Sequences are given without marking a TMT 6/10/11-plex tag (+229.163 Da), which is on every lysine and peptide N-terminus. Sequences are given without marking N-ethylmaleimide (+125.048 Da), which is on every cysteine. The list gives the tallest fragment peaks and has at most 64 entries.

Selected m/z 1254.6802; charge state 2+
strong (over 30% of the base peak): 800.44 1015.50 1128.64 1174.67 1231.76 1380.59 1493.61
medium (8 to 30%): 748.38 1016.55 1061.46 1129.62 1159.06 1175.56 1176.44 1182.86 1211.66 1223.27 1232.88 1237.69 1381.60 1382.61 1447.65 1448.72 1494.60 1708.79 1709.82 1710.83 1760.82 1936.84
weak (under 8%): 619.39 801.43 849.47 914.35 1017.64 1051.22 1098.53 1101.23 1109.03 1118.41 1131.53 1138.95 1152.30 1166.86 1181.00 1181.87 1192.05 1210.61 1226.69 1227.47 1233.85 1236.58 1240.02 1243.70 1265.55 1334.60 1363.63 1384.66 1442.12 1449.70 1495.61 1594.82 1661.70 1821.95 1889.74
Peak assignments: 619.39 -> y4; 748.38 -> y5; 1015.50 -> y8; 1128.64 -> y9; 1243.70 -> y10; 1447.65 -> y12; 1594.82 -> y13; 1708.79 -> y14; 800.44 -> b5; 914.35 -> b6; 1061.46 -> b7; 1118.41 -> b8; 1265.55 -> b9; 1380.59 -> b10; 1493.61 -> b11; 1661.70 -> b13; 1760.82 -> b14; 1889.74 -> b15; 1226.69 -> y10-NH3; 1363.63 -> b10-NH3; 801.43 -> b5 isotope; 1016.55 -> y8 isotope; 1129.62 -> y9 isotope; 1381.60 -> b10 isotope; 1448.72 -> y12 isotope; 1494.60 -> b11 isotope; 1709.82 -> y14 isotope
Sequences that fit:
* LVS[Formyl]QDNFGFDLPAVEAATK | 85%
PTMs: formylation on S3 | Molecular formula: C108[13C]8H180N24[15N]2O35 | Theoretical neutral mass: 2507.3314 Da | Precursor error: +5.8 ppm

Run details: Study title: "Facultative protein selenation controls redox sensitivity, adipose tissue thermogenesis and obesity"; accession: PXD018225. The sample was obtained from Mus musculus. Enzyme used for proteolysis: trypsin. Setup: LTQ Orbitrap Velos, CID. Fragment m/z values are accurate only to about 0.5.